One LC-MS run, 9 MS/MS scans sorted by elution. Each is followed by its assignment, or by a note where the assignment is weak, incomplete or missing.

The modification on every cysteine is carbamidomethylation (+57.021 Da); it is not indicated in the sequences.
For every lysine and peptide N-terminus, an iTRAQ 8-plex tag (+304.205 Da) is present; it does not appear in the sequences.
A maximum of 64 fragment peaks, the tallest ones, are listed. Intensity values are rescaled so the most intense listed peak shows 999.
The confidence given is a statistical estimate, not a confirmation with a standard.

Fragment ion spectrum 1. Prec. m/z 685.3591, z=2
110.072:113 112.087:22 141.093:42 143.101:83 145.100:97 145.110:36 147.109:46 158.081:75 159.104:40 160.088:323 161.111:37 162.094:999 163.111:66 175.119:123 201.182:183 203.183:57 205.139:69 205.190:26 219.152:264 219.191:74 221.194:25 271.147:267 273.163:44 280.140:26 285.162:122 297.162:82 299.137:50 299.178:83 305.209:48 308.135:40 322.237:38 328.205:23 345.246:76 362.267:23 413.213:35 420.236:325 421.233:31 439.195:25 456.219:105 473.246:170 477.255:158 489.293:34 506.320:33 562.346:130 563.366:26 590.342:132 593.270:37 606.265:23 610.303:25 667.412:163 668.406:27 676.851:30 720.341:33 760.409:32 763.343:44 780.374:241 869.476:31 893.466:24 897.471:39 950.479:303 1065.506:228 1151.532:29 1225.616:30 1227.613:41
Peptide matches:
1) DGLP(ox)GHP(ox)GQR (70%)
Annotated peaks: 110.072 -> imm H, 112.087 -> imm R-NH3, 175.119 -> y1, 308.135 -> internal P(ox)GH, 420.236 -> b1, 456.219 -> y4-NH3, 473.246 -> y4, 477.255 -> b2, 562.346 -> a3, 590.342 -> b3, 593.270 -> y5-NH3, 606.265 -> internal P(ox)GHP(ox)GQ, 610.303 -> y5, 676.851 -> prec-NH3++, 760.409 -> b5, 763.343 -> y7-NH3, 780.374 -> y7, 869.476 -> a6, 893.466 -> y8, 897.471 -> b6, 950.479 -> y9

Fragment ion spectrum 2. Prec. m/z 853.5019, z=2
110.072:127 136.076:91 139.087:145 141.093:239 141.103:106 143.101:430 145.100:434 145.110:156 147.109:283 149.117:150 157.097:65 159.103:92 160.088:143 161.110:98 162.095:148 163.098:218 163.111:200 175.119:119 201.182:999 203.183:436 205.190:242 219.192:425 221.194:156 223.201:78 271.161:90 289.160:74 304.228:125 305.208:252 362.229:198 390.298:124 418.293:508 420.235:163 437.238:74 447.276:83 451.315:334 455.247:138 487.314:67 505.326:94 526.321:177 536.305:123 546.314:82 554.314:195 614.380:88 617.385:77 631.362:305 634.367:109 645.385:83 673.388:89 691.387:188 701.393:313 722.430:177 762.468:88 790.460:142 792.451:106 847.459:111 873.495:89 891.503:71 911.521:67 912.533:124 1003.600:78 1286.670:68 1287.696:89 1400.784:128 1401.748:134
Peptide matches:
1) LSEGVTISYK as its M+1 isotope (99%)
Modifications: only the fixed ones
Formula: C63[13C]14H129N17[15N]2O23
Backbone bonds with an ion: 8 of 9
Annotated peaks: 136.076 -> imm Y, 305.208 -> cleaved tag, 390.298 -> a1, 418.293 -> b1, 451.315 -> y1, 487.314 -> b2-H2O, 505.326 -> b2, 614.380 -> y2, 634.367 -> b3, 691.387 -> b4, 790.460 -> b5, 873.495 -> b6-H2O, 891.503 -> b6, 1287.696 -> y9

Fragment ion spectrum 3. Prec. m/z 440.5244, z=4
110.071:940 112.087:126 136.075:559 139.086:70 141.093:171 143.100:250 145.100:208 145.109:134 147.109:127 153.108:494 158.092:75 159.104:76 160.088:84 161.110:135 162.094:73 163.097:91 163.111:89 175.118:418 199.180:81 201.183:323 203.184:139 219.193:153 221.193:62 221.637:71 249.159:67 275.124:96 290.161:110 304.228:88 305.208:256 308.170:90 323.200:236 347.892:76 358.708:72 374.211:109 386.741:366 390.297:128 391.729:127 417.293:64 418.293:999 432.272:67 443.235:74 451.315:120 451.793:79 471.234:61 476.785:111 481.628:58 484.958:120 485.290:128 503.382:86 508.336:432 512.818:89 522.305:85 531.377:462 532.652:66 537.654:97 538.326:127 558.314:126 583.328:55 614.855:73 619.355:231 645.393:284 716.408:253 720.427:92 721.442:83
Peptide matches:
1) LLLYGLHHGK (99%)
Modifications: only the fixed ones
Formula: C69[13C]14H135N21[15N]2O18
Backbone bonds with an ion: 8 of 9
Annotated peaks: 110.071 -> imm H, 136.075 -> imm Y, 275.124 -> internal HH, 305.208 -> cleaved tag, 308.170 -> internal GLH, 323.200 -> y3++, 390.297 -> a1, 391.729 -> y4++, 418.293 -> b1, 451.315 -> y1, 471.234 -> internal YGLH, 476.785 -> y6++, 503.382 -> a2, 508.336 -> y2, 531.377 -> b2, 558.314 -> y7++, 614.855 -> y8++, 645.393 -> y3

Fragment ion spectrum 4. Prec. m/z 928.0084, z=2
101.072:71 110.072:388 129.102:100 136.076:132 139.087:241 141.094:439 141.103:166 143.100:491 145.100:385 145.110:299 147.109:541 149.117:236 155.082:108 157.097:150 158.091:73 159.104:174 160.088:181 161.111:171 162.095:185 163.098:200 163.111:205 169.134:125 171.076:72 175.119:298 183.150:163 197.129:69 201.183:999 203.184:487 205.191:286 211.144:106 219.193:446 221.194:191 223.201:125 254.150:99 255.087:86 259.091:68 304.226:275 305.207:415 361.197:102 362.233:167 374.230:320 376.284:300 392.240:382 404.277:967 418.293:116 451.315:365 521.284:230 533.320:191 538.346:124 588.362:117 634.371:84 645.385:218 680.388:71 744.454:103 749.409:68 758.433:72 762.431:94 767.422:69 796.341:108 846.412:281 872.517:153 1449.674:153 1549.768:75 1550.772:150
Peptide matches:
1) VEFSLTDYGSK as its M+1 isotope (99%)
Modifications: only the fixed ones
Formula: C70[13C]14H132N18[15N]2O26
Backbone bonds with an ion: 7 of 10
Annotated peaks: 136.076 -> imm Y, 376.284 -> a1, 404.277 -> b1, 451.315 -> y1, 533.320 -> b2, 538.346 -> y2, 680.388 -> b3, 749.409 -> b4-H2O, 758.433 -> y4, 767.422 -> b4

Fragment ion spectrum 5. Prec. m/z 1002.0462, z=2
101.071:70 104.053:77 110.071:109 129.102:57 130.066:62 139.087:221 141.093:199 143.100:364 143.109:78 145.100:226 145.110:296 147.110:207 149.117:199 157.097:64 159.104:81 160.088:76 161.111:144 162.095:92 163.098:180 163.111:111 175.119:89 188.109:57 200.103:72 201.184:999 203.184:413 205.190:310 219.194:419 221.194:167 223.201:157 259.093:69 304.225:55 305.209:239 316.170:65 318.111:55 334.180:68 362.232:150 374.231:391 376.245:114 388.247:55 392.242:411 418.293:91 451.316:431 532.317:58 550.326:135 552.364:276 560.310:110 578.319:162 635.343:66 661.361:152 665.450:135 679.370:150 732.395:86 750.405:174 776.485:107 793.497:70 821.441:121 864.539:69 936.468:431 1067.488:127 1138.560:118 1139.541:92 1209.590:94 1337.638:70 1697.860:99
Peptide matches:
1) SWTAADMAAQITK as its M+1 isotope (99%)
Modifications: only the fixed ones
Formula: C74[13C]14H144N22[15N]2O26S
Backbone bonds with an ion: 11 of 12
Annotated peaks: 101.071 -> imm Q, 104.053 -> imm M, 305.209 -> cleaved tag, 318.111 -> internal ADM, 392.242 -> b1, 451.316 -> y1, 550.326 -> a2, 552.364 -> y2, 560.310 -> b2-H2O, 578.319 -> b2, 661.361 -> b3-H2O, 665.450 -> y3, 679.370 -> b3, 732.395 -> b4-H2O, 750.405 -> b4, 776.485 -> y4-NH3, 793.497 -> y4, 821.441 -> b5, 864.539 -> y5, 936.468 -> b6, 1209.590 -> b9, 1337.638 -> b10

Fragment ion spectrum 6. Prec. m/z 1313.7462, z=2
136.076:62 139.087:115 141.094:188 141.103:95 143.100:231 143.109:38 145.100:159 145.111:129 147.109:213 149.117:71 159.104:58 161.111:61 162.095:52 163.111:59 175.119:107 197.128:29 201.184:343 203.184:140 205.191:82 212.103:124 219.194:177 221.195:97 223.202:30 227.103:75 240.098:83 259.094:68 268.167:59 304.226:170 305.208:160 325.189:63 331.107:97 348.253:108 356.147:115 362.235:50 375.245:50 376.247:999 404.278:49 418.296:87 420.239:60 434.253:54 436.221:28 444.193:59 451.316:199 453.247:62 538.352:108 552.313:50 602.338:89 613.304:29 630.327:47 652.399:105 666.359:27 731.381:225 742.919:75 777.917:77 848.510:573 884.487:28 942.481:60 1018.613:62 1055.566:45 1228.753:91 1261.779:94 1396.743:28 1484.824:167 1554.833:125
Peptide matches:
1) APEEPNIQVNPLGIPVNSK as its M+2 isotope (98%)
Modifications: only the fixed ones
Formula: C103[13C]14H194N30[15N]2O35
Backbone bonds with an ion: 11 of 18
Annotated peaks: 268.167 -> internal PLG, 348.253 -> a1, 376.247 -> b1, 451.316 -> y1, 453.247 -> internal PNIQ, 538.352 -> y2, 552.313 -> internal PNIQV, 602.338 -> b3, 652.399 -> y3, 666.359 -> internal PNIQVN, 731.381 -> b4, 848.510 -> y5, 942.481 -> b6, 1018.613 -> y7, 1055.566 -> b7, 1228.753 -> y9, 1396.743 -> b10

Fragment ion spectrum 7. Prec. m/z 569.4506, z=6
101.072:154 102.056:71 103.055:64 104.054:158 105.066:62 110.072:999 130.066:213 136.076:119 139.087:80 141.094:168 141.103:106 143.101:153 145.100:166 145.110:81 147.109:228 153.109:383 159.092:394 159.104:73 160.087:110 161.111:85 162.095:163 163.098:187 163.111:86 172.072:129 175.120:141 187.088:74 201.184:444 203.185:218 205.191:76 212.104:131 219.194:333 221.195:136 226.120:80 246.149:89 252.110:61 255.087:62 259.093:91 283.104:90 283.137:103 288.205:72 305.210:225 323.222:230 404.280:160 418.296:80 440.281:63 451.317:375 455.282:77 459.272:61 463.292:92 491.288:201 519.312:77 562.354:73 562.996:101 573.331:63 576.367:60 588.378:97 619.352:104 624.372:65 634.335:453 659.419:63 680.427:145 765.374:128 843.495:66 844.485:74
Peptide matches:
1) WQQGNVFSCSVMHEALHNHYTQK as its M+2 isotope (30%)
2) WQEGNVFSCSVMHEALHNHYTQK as its M+1 isotope (15%)
3) WQQGN(deam)VFSCSVMHEALHNHYTQK as its M+1 isotope (5%)
4) WQQGNVFSCSVMHEALHN(deam)HYTQK as its M+1 isotope (5%)
Annotated peaks (first sequence): 101.072 -> imm Q, 102.056 -> imm E, 104.054 -> imm M, 110.072 -> imm H, 136.076 -> imm Y, 159.092 -> imm W, 451.317 -> y1, 463.292 -> a1, 491.288 -> b1, 562.354 -> y2-NH3, 619.352 -> b2, 680.427 -> y3, 843.495 -> y4

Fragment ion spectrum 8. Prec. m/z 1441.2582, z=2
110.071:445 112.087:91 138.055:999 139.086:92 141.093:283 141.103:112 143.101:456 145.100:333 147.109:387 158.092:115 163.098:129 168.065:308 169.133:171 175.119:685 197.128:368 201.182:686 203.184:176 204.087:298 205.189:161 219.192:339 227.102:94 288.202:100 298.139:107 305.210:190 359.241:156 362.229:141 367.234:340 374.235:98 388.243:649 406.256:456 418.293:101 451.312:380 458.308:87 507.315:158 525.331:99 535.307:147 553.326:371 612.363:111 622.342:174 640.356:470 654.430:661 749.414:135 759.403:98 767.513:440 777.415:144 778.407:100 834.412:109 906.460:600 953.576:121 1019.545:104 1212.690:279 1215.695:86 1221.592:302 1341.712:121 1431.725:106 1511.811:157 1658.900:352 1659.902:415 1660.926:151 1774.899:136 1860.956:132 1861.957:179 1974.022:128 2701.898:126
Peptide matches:
1) TFSHELSDFGLESTAGEIPVVAIR as its M+2 isotope (99%)
Modifications: only the fixed ones
Formula: C122[13C]7H203N32[15N]O41
Backbone bonds with an ion: 16 of 23
Annotated peaks: 110.071 -> imm H, 112.087 -> imm R-NH3, 158.092 -> y1-NH3, 169.133 -> internal PV-CO, 175.119 -> y1, 197.128 -> internal PV, 288.202 -> y2, 305.210 -> cleaved tag, 359.241 -> y3, 367.234 -> internal PVVA, 406.256 -> b1, 458.308 -> y4, 525.331 -> a2, 553.326 -> b2, 612.363 -> a3, 622.342 -> b3-H2O, 640.356 -> b3, 654.430 -> y6, 759.403 -> b4-H2O, 767.513 -> y7, 777.415 -> b4, 834.412 -> b12++, 906.460 -> b5, 953.576 -> y9, 1019.545 -> b6, 1212.690 -> y12, 1221.592 -> b8, 1341.712 -> y13, 1431.725 -> prec-NH3++, 1658.900 -> y16, 1659.902 -> y16 isotope, 1860.956 -> y18, 1861.957 -> y18 isotope, 1974.022 -> y19

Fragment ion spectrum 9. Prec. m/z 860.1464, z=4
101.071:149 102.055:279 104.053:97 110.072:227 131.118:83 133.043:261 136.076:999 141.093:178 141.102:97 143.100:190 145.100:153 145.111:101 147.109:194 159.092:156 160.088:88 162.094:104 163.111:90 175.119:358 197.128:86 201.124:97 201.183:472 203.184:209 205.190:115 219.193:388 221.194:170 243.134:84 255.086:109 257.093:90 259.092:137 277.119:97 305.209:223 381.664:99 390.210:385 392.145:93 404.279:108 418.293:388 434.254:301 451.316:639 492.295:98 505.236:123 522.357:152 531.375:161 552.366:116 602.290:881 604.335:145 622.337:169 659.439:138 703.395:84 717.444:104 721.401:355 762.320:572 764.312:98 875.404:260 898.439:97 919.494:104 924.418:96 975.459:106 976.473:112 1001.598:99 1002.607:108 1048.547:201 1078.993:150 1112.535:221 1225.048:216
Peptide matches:
1) ESTVFEDLSDEAERDEYELLCPDNTR as its M+1 isotope (90%)
Modifications: only the fixed ones
Formula: C137[13C]7H222N37[15N]O57S
Backbone bonds with an ion: 12 of 25
Annotated peaks: 102.055 -> imm E, 133.043 -> imm C(cam), 136.076 -> imm Y, 175.119 -> y1, 201.124 -> internal TV, 243.134 -> internal EL, 277.119 -> internal FE, 381.664 -> y6++, 390.210 -> y3, 392.145 -> internal FED, 434.254 -> b1, 505.236 -> y4, 602.290 -> y5, 622.337 -> b3, 703.395 -> b4-H2O, 721.401 -> b4, 762.320 -> y6, 875.404 -> y7, 1078.993 -> b16++, 1112.535 -> b7, 1225.048 -> b18++

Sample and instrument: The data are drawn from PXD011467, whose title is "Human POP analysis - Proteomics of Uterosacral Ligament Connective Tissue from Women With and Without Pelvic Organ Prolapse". The sample originates from Homo sapiens. Sample conditions: material: uterosacral ligament connective tissue. Digestion of the proteins employed trypsin. Mass spectrometer: Q Exactive.